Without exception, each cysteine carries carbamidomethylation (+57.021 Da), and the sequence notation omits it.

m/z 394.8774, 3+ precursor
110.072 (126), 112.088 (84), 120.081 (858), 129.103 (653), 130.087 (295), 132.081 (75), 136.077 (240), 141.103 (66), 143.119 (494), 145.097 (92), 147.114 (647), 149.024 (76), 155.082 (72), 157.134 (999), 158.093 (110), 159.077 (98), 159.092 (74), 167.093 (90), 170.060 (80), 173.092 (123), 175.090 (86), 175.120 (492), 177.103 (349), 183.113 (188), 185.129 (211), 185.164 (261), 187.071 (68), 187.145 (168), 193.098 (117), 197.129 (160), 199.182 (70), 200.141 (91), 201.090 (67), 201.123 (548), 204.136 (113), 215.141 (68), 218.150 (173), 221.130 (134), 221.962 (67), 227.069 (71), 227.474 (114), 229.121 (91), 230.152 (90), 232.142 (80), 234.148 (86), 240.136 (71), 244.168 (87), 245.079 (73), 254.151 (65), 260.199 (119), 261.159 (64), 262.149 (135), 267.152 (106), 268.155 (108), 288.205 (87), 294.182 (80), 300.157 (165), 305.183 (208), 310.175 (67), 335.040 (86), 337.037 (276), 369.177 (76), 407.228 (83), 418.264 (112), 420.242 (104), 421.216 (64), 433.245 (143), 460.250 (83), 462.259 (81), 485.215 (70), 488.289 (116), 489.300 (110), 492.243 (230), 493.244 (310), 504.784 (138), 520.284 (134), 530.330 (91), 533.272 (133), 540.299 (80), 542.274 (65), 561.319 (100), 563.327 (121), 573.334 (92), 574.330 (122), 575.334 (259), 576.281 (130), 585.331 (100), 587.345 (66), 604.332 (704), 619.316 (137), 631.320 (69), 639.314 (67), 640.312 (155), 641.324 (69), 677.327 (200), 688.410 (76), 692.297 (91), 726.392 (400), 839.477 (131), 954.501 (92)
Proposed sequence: VEDLYRPYK [99%]
Modified residues: none
Molecular formula: C55H83N13O16
Calculated monoisotopic mass: 1181.6081 Da
Matched intensity: 23%
Bond coverage: 8 of 8
Order taken from the database: none
Peak assignments:
147.114  y1 +K
310.175  y2 +Y
407.228  y3 +P
563.327  y4 +R
726.392  y5 +Y
839.477  y6 +L
420.242  y6^2+
954.501  y7 +D
542.274  y8^2+ +E
229.121  b2 +VE
129.103  y1-H2O
130.087  y1-NH3
533.272  y8-H2O^2+
201.123  a2
112.088  imm R-NH3
136.077  imm Y

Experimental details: Proteins were subjected to digestion with trypsin. Fragmentation by HCD; spectra measured on Q Exactive HF.